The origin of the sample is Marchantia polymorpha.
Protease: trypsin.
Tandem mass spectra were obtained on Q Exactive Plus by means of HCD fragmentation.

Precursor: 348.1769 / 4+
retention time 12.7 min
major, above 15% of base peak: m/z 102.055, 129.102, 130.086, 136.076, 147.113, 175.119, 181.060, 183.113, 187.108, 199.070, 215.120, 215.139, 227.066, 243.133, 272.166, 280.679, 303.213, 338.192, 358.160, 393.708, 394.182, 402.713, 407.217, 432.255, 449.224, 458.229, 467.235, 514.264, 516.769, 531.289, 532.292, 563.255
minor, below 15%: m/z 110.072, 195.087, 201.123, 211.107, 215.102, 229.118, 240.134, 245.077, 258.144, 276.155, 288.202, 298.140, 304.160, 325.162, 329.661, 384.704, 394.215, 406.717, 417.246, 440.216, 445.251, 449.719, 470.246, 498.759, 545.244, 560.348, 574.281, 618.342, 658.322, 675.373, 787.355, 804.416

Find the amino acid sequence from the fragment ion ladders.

In neutral form, the 4+ precursor at m/z 348.1769 has a mass of 1388.678 Da.

Stepping through the y ions from the C-terminus, beginning from water plus a proton (19.018):
y1 147.113: +128.095 = K
y2 303.213: +156.100 = R
y3 432.255: +129.042 = E
y4 560.348: +128.093 = K
y5 675.373: +115.025 = D
y6 804.416: +129.043 = E
Remainder from the last y ion to MH+: 585.27 = an unassigned stretch

With a proton (1.007) as the starting point, the b ladder from the N-terminus reads:
b2 243.133: +242.126 = a gap that could be E + L/I, or K + N
b3 358.160: +115.027 = D

Joining the ladders at b 358.160 and y 804.416: 228.12 = a gap that could be D + L/I, or E + V

Reading, N- to C-terminus: <gap 242.126>D<gap 228.12>EDKERK (unresolved stretches are given as masses).

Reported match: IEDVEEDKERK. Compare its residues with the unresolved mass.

IE weighs 242.127, for the gap of 242.126.
VE weighs 228.111, for the gap of 228.12.
Its calculated mass is 1388.678 Da, and the precursor gives 1388.678.

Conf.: firm, 99%
Interpreted peaks: 147.113 (y1) | 303.213 (y2) | 432.255 (y3) | 560.348 (y4) | 280.679 (y4++) | 675.373 (y5) | 338.192 (y5++) | 804.416 (y6) | 402.713 (y6++) | 467.235 (y7++) | 516.769 (y8++) | 574.281 (y9++) | 243.133 (b2) | 358.160 (b3) | 129.102 (y1-H2O) | 130.086 (y1-NH3) | 272.166 (y4-NH3++) | 393.708 (y6-H2O++) | 458.229 (y7-H2O++) | 215.139 (a2) | 102.055 (immonium E)